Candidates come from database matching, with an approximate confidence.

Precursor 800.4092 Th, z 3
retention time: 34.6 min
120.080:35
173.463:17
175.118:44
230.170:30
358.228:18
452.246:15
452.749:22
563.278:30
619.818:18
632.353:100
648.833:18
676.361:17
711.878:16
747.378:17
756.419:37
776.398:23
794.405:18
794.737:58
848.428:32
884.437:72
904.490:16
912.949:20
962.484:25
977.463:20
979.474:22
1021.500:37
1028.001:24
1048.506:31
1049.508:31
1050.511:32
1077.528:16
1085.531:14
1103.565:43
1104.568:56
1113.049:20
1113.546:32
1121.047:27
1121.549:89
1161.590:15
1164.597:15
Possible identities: no reliable match

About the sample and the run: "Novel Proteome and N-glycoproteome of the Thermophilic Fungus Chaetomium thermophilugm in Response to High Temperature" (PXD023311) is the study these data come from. The sample was prepared from Thermochaetoides thermophila. Recorded for this sample: strain: CGMCC 3.17990; material: mycelium; medium: CCM medium; time: 3 days growth; temperature: 30, 50 and 55 °C mixed in one TMT set; fraction: 3. The peptides result from digestion with trypsin. Recorded with HCD fragmentation (instrument: Q Exactive Plus).